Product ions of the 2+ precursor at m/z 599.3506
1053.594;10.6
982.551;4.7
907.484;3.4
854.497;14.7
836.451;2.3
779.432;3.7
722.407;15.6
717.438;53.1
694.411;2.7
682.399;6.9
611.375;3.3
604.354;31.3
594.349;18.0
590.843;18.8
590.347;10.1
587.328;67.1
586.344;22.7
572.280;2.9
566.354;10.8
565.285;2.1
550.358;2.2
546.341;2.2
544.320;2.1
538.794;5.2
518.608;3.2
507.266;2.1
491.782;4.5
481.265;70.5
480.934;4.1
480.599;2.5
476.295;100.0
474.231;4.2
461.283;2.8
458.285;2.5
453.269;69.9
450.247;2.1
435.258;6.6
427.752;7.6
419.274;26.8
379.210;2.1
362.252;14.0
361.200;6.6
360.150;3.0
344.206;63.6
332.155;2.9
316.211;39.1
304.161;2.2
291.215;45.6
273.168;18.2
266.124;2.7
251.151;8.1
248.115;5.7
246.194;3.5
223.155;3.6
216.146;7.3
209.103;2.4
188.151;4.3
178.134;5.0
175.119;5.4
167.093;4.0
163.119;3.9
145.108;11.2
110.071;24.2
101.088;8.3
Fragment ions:
y1+	291.215
y2+	362.252
y3+	419.274
y4+	476.295
y5+	604.354
y6+	717.438
y7+	854.497
y7++	427.752
y9+	982.551
y9++	491.782
b1+	216.146
b2+	273.168
b3+	344.206
b4+	481.265
b5+	594.349
b6+	722.407
b7+	779.432
b8+	836.451
b9+	907.484
y4-H2O+	458.285
y5-NH3+	587.328
a1+	188.151
a3+	316.211
a4+	453.269
a5+	566.354
a6+	694.411
precursor-H2O++	590.347
precursor-NH3++	590.843
internal AH	209.103
internal HL-CO	223.155
internal HL	251.151
internal GAH	266.124
internal HLQ	379.210
internal AHLQ	450.247
H immonium	110.071
whole tag	145.108
Call: [+144.1021]-AGAHLQGGAK[+144.1021]
Match confidence: 99%
Modifications: an iTRAQ 4-plex tag on the N-terminus and an iTRAQ 4-plex tag on K10
Elemental formula: C46[13C]6H88N16[15N]2O14
Calculated mass: 1196.6869 Da
Matched intensity: 85%
Backbone bonds with an ion: 9 of 9
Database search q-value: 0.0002
Taxon: Homo sapiens

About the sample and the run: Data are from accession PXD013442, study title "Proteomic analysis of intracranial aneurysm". Sample source (organism): Homo sapiens. The study examines the proteomic basis of intracranial aneurysm formation, rupture and subsequent cerebral vasospasm. Pooled brain vessel tissue and serum from three patient subgroups with intracranial aneurysm and a control group without cerebrovascular disorder were compared by iTRAQ labelling, with each run holding all four groups. Sample conditions: material: brain vessel tissue; groups in itraq mix: control and three intracranial aneurysm subgroups (pooled). Cleavage enzyme: trypsin. Which instrument and fragmentation? LTQ Orbitrap and HCD.